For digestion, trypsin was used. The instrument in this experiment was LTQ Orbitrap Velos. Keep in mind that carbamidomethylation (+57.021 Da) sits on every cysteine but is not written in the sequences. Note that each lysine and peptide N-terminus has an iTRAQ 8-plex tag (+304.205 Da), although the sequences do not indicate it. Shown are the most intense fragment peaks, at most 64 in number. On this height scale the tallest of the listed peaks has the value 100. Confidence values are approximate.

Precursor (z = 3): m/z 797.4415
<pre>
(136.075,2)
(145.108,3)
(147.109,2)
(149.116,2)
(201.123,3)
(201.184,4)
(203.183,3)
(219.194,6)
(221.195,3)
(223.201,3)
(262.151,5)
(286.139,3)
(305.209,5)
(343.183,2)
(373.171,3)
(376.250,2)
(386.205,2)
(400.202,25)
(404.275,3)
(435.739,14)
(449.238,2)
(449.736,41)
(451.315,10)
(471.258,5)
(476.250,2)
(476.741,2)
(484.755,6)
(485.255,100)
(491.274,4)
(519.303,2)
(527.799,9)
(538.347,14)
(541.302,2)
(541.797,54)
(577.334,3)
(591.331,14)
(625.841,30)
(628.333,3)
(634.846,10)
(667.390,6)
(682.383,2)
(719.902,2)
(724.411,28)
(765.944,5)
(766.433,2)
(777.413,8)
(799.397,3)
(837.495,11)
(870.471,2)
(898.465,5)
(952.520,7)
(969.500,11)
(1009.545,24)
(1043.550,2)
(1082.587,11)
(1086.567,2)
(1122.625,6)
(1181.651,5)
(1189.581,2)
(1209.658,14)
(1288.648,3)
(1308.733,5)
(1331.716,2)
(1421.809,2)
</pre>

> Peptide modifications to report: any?
No modification to report.

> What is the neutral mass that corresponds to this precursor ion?
The m/z less the proton mass (1.00728), all multiplied by 3, is 2389.303 Da.

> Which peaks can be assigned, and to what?
ion	m/z
y1 +K	451.315
y2 +S	538.347
y3 +E	667.390
y4 +G	724.411
y5 +L	837.495
y6 +D	952.520
y7 +G	1009.545
y8 +L	1122.625
y9 +S	1209.658
y10 +V	1308.733
y11 +L	1421.809
b1 +A	376.250
b2 +D	491.274
b3 +H	628.333
b4^2 +G	343.183
b5 +N	799.397
b5^2	400.202
b6 +V	898.465
b6^2	449.736
b7 +A	969.500
b7^2	485.255
b8 +L	1082.587
b8^2	541.797
b9 +V	1181.651
b9^2	591.331
b10^2 +S	634.846
b12^2 +LG	719.902
b13^2 +D	777.413
b7-H2O^2	476.250
b7-NH3^2	476.741
b10-H2O^2	625.841
b11-H2O^2	682.383
a6	870.471
int. SL	201.123
int. LGD	286.139
int. SLGD	373.171
tag ion	305.209

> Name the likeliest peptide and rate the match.
ADHGNVALVSLGDLGESK, confident

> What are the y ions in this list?
y1, y2, y3, y4, y5, y6, y7, y8, y9, y10 and y11.